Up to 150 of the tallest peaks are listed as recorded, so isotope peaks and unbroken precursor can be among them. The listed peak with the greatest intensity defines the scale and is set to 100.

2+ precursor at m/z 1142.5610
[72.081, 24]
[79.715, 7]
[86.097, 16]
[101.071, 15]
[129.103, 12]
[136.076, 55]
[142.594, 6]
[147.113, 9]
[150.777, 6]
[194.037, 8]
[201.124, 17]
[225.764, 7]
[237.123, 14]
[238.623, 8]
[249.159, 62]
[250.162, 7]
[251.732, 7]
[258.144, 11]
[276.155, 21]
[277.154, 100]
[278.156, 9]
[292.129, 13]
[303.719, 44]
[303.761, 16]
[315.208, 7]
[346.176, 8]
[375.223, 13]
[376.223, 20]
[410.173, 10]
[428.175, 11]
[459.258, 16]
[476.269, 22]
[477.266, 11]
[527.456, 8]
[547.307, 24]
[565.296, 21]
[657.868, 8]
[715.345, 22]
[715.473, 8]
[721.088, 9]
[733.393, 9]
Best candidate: YLVTYQNDDQPLTWATVEK
Confidence: 99%
Close rivals: none close
Modified residues: none; Molecular formula: C104H154N24O34; Monoisotopic mass: 2283.1059 Da; Organism: Fructobacillus tropaeoli
What each peak is:
* 277.15 = b2
* 249.16 = a2
* 136.08 = imm(Y)
* 547.31 = y5
* 72.08 = imm(V)
* 476.27 = y4
* 276.16 = y2
* 376.22 = b3
* 201.12 = internal VT
* 86.10 = imm(L/I)
* 459.26 = b4-H2O
* 101.07 = imm(Q)
* 375.22 = y3
* 292.13 = internal YQ
* 129.10 = y1-H2O
* 477.27 = b4
* 258.14 = y2-H2O
* 733.39 = y6
* 147.11 = y1
* 278.16 = b2 isotope
* 250.16 = a2 isotope

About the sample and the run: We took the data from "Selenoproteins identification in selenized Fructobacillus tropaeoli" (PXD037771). Species sampled: Fructobacillus tropaeoli. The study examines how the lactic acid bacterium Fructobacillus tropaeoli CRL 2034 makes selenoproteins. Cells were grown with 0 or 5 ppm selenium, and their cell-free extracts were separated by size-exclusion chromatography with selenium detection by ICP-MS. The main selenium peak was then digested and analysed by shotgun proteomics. Conditions of this sample: strain: CRL 2034; material: cell-free extract; medium: MRSf; time: 24 h growth; extract: size-exclusion chromatography selenium peak fraction, trypsin digest. Proteins were subjected to digestion with trypsin. MS instrument: Q Exactive HF | fragmentation: HCD.